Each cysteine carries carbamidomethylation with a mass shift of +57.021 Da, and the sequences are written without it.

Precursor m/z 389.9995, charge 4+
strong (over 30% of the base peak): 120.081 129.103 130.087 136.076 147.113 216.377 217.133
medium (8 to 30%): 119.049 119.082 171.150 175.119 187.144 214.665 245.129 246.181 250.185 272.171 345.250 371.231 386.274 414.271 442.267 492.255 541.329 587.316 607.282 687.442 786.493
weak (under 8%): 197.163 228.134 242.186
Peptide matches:
  IKTIAPFVDKVVVK: 0.90
Mods: none
Bonds covered: 5 of 13
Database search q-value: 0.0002
Protein: Putative transcriptional regulator MtlR (mtlR, Q02425)
Position in protein: 405-418
Species: Streptococcus mutans
Measured neutral mass: 1555.969 Da
Residues the ladder does not order: I1-K2, T3-V8, D9-V11
Interpreted peaks:
ion	m/z
y1-18	129.103
immonium F	120.081
y1	147.113
y1-17	130.087
y6	687.442
int KTIA	414.271
y2	246.181
int VDKV	442.267
y3	345.250
int PFVDK	587.316
b2	242.186

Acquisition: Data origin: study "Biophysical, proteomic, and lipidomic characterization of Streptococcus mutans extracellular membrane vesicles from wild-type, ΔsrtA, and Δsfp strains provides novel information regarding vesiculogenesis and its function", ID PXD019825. Sample source (organism): Streptococcus mutans serotype C. Streptococcus mutans wild type and deletion mutants of sortase A and the 4'-phosphopantetheinyl transferase Sfp were compared. These runs are the proteomes of cytoplasmic membrane preparations from each strain. The design tests how the gene deletions change the membrane proteome. Sample details: material: cytoplasmic membrane; medium: Terleckyj defined medium; genotype: srtA deletion. The sample was digested using trypsin. The peptides were measured on Q Exactive HF.